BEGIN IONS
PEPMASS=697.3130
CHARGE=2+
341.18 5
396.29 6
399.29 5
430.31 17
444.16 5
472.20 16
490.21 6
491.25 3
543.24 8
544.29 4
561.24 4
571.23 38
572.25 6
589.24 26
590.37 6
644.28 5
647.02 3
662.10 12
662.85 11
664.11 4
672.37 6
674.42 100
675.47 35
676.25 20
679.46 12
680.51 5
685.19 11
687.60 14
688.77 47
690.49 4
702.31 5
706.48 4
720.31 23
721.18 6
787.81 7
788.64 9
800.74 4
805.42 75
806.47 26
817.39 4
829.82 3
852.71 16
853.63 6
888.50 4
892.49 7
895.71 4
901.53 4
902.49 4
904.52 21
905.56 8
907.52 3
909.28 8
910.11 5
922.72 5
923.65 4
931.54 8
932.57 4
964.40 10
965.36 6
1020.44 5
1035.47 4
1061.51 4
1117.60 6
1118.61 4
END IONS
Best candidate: EGGDMVMPFPSAR, 0.99
Calculated monoisotopic mass: 1392.6166 Da; Share of listed intensity explained: 65%; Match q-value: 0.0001; Precursor neutral mass: 1392.611 Da
Identified fragments: y4 = 430.31 | y6 +PF = 674.42 | y7 +M = 805.42 | y8 +V = 904.52 | y9 +M = 1035.47 | b5 = 490.21 | b6 +V = 589.24 | b7 +M = 720.31 | b8 +P = 817.39 | b9 +F = 964.40 | b10 +P = 1061.51 | b4-18 = 341.18 | b5-18 = 472.20 | b6-18 = 571.23 | b7-18 = 702.31 | a6 = 561.24 | precursor-18^2 = 688.77 | b6-18+i = 572.25 | b6+i = 590.37 | y6+i = 675.47 | b7+i = 721.18 | y7+i = 806.47 | y8+i = 905.56 | b9+i = 965.36

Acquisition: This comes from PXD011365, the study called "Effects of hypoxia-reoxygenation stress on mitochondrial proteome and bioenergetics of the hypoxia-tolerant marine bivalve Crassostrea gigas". organism=Magallana gigas. Conditions of this sample: material: gill mitochondria; extract: phosphoprotein-enriched mitochondrial proteins. The proteins were cleaved with trypsin. The fragment scans are low resolution (about ±0.5 m/z).